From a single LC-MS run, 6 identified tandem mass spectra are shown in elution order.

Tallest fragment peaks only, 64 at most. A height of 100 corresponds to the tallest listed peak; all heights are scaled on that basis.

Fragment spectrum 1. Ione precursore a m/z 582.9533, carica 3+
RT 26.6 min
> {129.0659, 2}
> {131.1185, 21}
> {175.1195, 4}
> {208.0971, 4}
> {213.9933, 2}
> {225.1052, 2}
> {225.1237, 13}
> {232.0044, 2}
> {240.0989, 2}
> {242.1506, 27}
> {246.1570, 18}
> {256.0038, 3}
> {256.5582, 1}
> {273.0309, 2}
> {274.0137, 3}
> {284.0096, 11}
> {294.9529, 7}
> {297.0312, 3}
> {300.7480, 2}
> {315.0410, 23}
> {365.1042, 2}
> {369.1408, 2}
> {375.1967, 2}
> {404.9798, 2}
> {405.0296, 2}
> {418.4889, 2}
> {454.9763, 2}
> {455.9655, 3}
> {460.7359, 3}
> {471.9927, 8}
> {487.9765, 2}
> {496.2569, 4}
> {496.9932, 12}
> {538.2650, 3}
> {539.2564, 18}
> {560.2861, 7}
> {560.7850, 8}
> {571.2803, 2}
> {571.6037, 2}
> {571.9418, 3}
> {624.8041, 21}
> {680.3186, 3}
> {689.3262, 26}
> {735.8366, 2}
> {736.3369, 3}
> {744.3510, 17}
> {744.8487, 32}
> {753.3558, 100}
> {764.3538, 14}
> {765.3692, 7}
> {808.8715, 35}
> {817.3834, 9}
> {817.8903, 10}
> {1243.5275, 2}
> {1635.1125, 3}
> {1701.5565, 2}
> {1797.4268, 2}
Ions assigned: 753.3558 (y12++), 808.8715 (y13-NH3++), 744.8487 (y12-NH3++), 242.1506 (b2), 689.3262 (y11++), 624.8041 (y10++), 246.1570 (y2), 744.3510 (y12-H2O++), 764.3538 (y6), 225.1237 (b2-NH3), 817.8903 (y13++ isotope), 817.3834 (y13++), 560.7850 (y9++ isotope), 560.2861 (y9++), 496.2569 (y8++), 175.1195 (y1), 680.3186 (y11-H2O++), 538.2650 (y4), 460.7359 (y7++), 375.1967 (y3)
Peptide call: LQQEEQARPEYEAR, probability 99%
Precursor error: +2.7 ppm

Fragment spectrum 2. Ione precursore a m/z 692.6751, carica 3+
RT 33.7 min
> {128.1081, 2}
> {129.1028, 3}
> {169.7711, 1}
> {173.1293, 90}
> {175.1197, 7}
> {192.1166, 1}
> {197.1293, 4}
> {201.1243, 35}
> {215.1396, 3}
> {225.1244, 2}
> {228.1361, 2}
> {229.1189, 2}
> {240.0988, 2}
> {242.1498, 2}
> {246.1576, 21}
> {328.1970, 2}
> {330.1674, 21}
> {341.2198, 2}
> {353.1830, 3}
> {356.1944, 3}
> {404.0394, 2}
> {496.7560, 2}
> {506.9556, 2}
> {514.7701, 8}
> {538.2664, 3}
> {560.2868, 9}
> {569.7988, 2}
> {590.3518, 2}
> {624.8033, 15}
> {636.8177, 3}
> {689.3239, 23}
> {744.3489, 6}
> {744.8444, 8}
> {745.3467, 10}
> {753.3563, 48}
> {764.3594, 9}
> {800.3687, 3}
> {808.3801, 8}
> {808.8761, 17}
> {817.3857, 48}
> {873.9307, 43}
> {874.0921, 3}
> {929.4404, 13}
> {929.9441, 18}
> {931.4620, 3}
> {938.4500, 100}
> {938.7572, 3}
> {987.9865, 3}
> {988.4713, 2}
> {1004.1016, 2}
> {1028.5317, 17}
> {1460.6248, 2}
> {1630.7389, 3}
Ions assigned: 938.4500 (y15++), 173.1293 (a2), 817.3857 (y13++), 753.3563 (y12++), 873.9307 (y14++), 201.1243 (b2), 689.3239 (y11++), 330.1674 (b3), 246.1576 (y2), 929.9441 (y15-NH3++), 808.8761 (y13-NH3++), 624.8033 (y10++), 929.4404 (y15-H2O++), 745.3467 (y12-NH3++ isotope), 764.3594 (y6), 560.2868 (y9++), 808.3801 (y13-H2O++), 744.8444 (y12-NH3++), 175.1197 (y1), 744.3489 (y12-H2O++), 538.2664 (y4), 987.9865 (y16++), 242.1498 (internal LQ), 229.1189 (internal VE)
Peptide call: TVELQQEEQARPEYEAR, probability 99%
Precursor error: +5.5 ppm

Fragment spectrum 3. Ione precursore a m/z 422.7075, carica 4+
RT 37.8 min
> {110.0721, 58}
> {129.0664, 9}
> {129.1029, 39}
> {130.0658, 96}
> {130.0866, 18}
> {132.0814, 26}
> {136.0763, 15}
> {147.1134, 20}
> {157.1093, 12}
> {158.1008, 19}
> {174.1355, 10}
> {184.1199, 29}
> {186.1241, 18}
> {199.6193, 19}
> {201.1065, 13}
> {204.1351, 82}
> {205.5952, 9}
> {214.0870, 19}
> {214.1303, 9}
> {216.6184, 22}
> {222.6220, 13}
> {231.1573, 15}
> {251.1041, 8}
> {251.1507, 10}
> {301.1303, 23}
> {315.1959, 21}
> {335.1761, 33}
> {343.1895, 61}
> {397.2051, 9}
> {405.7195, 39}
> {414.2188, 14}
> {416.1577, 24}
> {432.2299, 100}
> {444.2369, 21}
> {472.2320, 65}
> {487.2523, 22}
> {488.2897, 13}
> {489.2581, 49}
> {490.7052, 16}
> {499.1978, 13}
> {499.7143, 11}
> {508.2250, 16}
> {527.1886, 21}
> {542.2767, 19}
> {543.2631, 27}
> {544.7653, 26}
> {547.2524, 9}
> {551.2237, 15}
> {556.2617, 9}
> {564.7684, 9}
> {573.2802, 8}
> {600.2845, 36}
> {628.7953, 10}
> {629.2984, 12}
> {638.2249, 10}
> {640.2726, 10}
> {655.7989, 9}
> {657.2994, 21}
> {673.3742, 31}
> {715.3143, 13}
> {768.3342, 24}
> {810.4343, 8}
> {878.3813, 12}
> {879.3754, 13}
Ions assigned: 432.2299 (y4), 204.1351 (y2), 472.2320 (b3), 343.1895 (b2), 110.0721 (imm. H), 129.1029 (y1-H2O), 405.7195 (y7++), 335.1761 (y3), 673.3742 (y6), 543.2631 (y5-NH3), 544.7653 (y9++), 416.1577 (internal DYH), 301.1303 (internal YH), 487.2523 (y8++), 216.6184 (y4++), 315.1959 (a2), 444.2369 (a3), 147.1134 (y1), 542.2767 (internal YHLQ), 130.0866 (y1-NH3), 186.1241 (y2-H2O), 508.2250 (b7++), 136.0763 (imm. Y), 414.2188 (y4-H2O), 715.3143 (b5), 878.3813 (b6), 629.2984 (b9++ isotope), 499.7143 (b7-NH3++), 628.7953 (b9++), 251.1507 (internal HL), 564.7684 (b8++), 397.2051 (y7-NH3++), 810.4343 (y7)
Peptide call: RWEQDYHLQPMGK, probability 99%
Precursor error: +4.3 ppm

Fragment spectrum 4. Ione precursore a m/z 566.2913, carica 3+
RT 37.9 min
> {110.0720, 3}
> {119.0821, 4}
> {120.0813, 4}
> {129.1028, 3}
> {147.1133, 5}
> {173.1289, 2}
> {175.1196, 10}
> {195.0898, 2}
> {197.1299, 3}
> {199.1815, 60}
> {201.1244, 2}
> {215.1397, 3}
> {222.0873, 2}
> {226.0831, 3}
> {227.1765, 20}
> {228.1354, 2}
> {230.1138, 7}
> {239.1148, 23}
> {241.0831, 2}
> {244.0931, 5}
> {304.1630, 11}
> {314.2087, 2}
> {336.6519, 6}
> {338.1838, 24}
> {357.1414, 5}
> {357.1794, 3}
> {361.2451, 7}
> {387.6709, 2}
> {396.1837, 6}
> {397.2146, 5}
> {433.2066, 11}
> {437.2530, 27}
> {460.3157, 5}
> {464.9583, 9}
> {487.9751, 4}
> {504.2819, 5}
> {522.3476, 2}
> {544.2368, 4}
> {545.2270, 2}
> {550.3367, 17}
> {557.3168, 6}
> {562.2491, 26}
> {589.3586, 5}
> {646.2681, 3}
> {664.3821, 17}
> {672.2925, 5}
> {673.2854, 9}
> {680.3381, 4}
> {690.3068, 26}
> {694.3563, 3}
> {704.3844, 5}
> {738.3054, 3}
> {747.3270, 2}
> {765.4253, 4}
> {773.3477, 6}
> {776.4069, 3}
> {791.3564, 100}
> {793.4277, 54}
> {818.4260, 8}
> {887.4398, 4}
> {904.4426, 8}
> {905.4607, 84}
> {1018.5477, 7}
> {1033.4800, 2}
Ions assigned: 791.3564 (y6), 793.4277 (b7), 437.2530 (b4), 562.2491 (y4), 690.3068 (y5), 338.1838 (b3), 239.1148 (b2), 664.3821 (b6), 550.3367 (b5), 304.1630 (y2), 433.2066 (y3), 175.1196 (y1), 673.2854 (y5-NH3), 904.4426 (y7), 230.1138 (internal TQ), 336.6519 (y5-H2O++), 396.1837 (y6++), 773.3477 (y6-H2O), 672.2925 (y5-H2O), 504.2819 (b9++), 397.2146 (b7++), 244.0931 (internal NE), 680.3381 (y11++), 765.4253 (a7), 544.2368 (y4-H2O), 215.1397 (internal IT), 110.0720 (imm. H), 226.0831 (internal NE-H2O), 197.1299 (internal IT-H2O), 357.1794 (internal INE), 387.6709 (y6-NH3++), 545.2270 (y4-NH3), 228.1354 (internal IN), 1033.4800 (y8)
Peptide call: THVVINEITQEEER, probability 99%
Precursor error: +5.5 ppm

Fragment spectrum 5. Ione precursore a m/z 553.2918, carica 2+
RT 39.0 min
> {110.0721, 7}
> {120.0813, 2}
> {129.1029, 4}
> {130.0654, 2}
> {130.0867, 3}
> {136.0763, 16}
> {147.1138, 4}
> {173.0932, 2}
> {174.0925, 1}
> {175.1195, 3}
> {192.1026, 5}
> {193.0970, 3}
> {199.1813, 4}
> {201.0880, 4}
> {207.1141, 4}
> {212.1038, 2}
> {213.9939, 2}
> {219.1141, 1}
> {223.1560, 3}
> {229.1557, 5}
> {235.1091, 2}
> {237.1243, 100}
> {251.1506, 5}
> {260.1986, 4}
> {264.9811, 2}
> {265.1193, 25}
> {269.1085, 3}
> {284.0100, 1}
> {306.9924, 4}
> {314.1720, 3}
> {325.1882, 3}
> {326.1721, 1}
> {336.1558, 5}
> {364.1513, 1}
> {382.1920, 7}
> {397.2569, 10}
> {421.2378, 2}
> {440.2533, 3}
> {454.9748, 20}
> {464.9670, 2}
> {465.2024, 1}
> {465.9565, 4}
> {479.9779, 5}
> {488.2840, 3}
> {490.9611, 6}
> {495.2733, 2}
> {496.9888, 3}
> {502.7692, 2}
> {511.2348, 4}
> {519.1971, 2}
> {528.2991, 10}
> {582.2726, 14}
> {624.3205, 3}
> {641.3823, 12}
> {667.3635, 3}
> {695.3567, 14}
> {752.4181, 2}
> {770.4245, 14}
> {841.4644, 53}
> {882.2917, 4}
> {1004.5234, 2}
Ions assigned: 237.1243 (a2), 841.4644 (y7), 265.1193 (b2), 136.0763 (imm. Y), 770.4245 (y6), 641.3823 (y5), 528.2991 (y4), 397.2569 (y3), 110.0721 (imm. H), 382.1920 (internal IMH), 336.1558 (b3), 251.1506 (internal HI), 129.1029 (y1-H2O), 511.2348 (internal EIMH), 207.1141 (internal YA-CO), 147.1138 (y1), 260.1986 (y2), 201.0880 (internal AE), 269.1085 (internal MH), 314.1720 (internal AEI), 130.0867 (y1-NH3), 223.1560 (internal HI-CO), 173.0932 (internal AE-CO), 502.7692 (y8++), 752.4181 (y6-H2O), 1004.5234 (y8), 235.1091 (internal YA), 421.2378 (y7++), 364.1513 (internal YAE), 465.2024 (b4)
Peptide call: TYAEIMHIK, probability 99%
Precursor error: +4.8 ppm

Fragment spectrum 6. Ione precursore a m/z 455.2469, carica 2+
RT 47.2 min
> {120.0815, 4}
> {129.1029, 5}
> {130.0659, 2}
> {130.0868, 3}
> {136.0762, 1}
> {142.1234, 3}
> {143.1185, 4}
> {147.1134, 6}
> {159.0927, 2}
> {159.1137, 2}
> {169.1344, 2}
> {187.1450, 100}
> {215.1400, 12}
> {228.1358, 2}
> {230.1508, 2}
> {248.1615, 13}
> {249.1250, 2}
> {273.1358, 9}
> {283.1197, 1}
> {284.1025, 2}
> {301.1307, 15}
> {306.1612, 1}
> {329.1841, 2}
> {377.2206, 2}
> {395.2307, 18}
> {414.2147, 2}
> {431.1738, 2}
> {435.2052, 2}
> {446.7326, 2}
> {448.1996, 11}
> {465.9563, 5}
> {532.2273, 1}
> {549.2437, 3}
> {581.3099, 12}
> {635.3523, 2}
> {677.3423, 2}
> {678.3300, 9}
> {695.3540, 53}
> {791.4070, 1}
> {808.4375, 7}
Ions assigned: 187.1450 (a2), 695.3540 (y5), 395.2307 (y3), 301.1307 (internal NW), 248.1615 (y2), 581.3099 (y4), 215.1400 (b2), 448.1996 (internal NWF), 678.3300 (y5-NH3), 273.1358 (internal NW-CO), 808.4375 (y6), 147.1134 (y1), 129.1029 (y1-H2O), 120.0815 (imm. F), 130.0868 (y1-NH3), 549.2437 (internal NWFT), 230.1508 (y2-H2O), 377.2206 (y3-H2O), 159.0927 (imm. W), 677.3423 (y5-H2O), 249.1250 (internal FT), 329.1841 (b3), 446.7326 (precursor-NH3++), 435.2052 (internal WFT), 228.1358 (internal LN), 414.2147 (internal LNW), 791.4070 (y6-NH3)
Peptide call: TLNWFTK, probability 99%
Precursor error: +4.0 ppm

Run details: The analysed material came from Homo sapiens. Fragmentation type: HCD.